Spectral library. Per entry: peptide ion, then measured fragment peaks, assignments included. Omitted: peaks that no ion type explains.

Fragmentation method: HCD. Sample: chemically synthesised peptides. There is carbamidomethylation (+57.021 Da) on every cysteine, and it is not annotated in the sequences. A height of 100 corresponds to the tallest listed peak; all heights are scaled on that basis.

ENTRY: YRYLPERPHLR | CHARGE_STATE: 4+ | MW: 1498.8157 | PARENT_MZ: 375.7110
# peak_mz	RelativeIntensity %	Annotation
596.320	4.5	b4
568.326	1.3	a4
522.316	1.1	y4
483.235	22.8	b3
455.240	3.0	a3
452.759	100.0	y7^2
446.258	1.4	y10^3
444.247	3.3	y7-17^2
404.233	5.8	y6^2
339.711	1.8	y5^2
320.172	5.0	b2
303.145	1.9	b2-17
302.175	13.6	y7^3
242.122	1.1	b3^2
175.119	1.1	y1
136.076	3.2	Y immonium
Est. probability: 99%

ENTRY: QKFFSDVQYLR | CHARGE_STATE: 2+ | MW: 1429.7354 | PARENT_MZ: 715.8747
# peak_mz	RelativeIntensity %	Annotation
1174.589	19.2	y9
1027.521	10.3	y8
880.452	10.3	y7
793.420	3.0	y6
707.366	100.0	precursor-17^2
706.870	59.0	precursor-18^2
678.393	4.5	y5
651.842	2.9	y10^2
579.325	2.5	y4
534.270	2.9	b4-17
451.267	1.8	y3
404.229	4.4	b3
387.202	2.7	b3-17
257.161	2.0	b2
240.134	8.7	b2-17
239.150	8.8	b2-18
175.119	2.0	y1
Est. probability: 99%

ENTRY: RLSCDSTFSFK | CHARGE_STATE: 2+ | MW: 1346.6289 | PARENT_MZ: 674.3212
# peak_mz	RelativeIntensity %	Annotation
1201.529	45.5	b10
1191.536	3.9	y10
1183.525	3.6	b10-18
1173.534	11.8	y10-18
1054.461	44.5	b9
1036.453	31.0	b9-18
1026.467	5.5	a9
967.430	38.4	b8
939.430	11.1	a8
820.361	24.1	b7
802.348	8.3	b7-18
719.314	6.5	b6
716.362	32.8	y6
665.812	100.0	precursor-17^2
665.315	76.7	precursor-18^2
632.282	42.8	b5
629.324	6.2	y5
528.281	9.6	y4
527.736	9.2	b9^2
518.728	12.4	b9-18^2
475.211	6.8	b8-18^2
401.680	7.1	b7-18^2
381.213	32.0	y3
294.181	41.2	y2
276.170	5.8	y2-18
147.113	42.9	y1
130.086	16.1	y1-17
129.102	25.3	y1-18
120.081	39.6	F immonium
Est. probability: 99%